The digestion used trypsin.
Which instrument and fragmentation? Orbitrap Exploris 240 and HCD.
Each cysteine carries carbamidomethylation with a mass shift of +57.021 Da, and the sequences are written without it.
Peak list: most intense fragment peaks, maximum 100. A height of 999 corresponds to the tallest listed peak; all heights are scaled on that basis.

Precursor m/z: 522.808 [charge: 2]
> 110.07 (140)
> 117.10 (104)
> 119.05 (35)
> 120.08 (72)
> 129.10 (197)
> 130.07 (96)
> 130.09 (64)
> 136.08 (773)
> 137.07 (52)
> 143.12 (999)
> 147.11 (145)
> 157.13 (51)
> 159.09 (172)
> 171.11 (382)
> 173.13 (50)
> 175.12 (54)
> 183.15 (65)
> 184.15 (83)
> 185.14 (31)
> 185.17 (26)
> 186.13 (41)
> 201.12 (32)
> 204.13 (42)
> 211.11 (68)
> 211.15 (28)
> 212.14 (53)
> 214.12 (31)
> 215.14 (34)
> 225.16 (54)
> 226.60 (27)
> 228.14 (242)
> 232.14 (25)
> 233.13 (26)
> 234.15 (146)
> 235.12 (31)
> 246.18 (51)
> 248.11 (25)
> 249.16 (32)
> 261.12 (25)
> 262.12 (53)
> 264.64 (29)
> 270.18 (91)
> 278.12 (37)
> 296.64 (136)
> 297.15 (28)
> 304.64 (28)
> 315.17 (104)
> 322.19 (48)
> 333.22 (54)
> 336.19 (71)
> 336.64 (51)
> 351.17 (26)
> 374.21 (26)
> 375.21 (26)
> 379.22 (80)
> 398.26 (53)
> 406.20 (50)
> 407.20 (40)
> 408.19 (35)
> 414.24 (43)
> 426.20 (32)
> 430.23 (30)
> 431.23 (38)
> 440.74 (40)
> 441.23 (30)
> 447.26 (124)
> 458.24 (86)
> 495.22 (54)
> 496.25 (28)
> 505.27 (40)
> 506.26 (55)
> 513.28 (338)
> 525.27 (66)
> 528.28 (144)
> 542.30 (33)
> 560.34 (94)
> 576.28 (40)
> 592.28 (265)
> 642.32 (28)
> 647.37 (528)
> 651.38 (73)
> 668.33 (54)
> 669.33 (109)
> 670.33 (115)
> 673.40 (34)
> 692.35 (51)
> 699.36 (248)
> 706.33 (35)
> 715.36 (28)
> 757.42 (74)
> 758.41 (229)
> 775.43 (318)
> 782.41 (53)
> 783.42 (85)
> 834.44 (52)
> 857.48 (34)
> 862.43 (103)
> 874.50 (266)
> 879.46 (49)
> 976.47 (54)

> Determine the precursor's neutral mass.
Neutral mass = 2 × (m/z − 1.00728) = 1043.601 Da.

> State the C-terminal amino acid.
It is lysine (K).

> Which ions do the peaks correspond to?
- y1+ +K, 147.11
- y2+ +S, 234.15
- y3+ +V, 333.22
- y4+ +N, 447.26
- y5+ +I, 560.34
- y6+ +S, 647.37
- y7+ +Q, 775.43
- y8+ +V, 874.50
- b2+ +GI, 171.11
- b3+ +V, 270.18
- y1-H2O+, 129.10
- y1-NH3+, 130.09
- y4-NH3+, 430.23
- y7-H2O+, 757.42
- y7-NH3+, 758.41
- y7-H2O++, 379.22
- y8-NH3+, 857.48
- a2+, 143.12
- internal-VQS, 315.17
- internal-SINV, 414.24

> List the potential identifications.
GIVQSINVSK
Assignment confidence: 0.99

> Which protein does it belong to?
Alternative NAD(P)H-ubiquinone oxidoreductase C1, chloroplastic/mitochondrial (NDC1, Q8GXR9), residues 272 to 281 (other genes whose proteins hold it: 1).

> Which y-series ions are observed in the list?
y1, y2, y3, y4, y5, y6, y7 and y8.

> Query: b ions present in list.
b2 and b3.

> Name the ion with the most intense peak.
Peak m/z 143.12 -> a2+: the first 2 residues (GI), charge 1+, minus CO.